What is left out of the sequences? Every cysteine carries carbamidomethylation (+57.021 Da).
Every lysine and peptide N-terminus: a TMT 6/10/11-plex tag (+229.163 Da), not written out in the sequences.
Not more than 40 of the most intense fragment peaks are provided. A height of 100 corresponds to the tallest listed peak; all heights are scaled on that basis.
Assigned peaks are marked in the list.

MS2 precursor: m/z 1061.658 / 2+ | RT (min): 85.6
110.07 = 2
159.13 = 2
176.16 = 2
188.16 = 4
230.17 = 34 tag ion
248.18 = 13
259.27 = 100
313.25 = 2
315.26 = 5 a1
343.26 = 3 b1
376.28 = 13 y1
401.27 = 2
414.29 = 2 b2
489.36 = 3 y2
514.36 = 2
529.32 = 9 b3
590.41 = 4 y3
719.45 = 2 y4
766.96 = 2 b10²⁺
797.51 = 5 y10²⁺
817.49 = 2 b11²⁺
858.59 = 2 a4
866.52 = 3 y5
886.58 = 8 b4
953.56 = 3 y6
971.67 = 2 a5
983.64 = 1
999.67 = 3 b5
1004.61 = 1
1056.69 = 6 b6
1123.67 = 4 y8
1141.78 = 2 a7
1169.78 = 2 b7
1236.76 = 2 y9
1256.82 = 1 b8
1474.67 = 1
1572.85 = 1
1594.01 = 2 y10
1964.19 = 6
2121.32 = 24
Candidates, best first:
- LADKLGISFETIK 0.99
Formula: C90[13C]12H171N18[15N]3O26
Bonds covered: 12 of 12
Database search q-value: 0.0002
Protein match: Putative signal peptide peptidase SppA (sppA, O34525)
Taxon: Bacillus subtilis
Measured neutral mass: 2121.301 Da
Order not fixed by the main ion series: none

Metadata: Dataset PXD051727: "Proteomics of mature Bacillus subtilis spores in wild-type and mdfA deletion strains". Organism: Bacillus subtilis PY79. The sample: strain: PY79; material: mature spores; extract: high pH reversed-phase peptide fraction; fraction: 7. Proteolytic enzyme: trypsin. Which instrument? Orbitrap Fusion.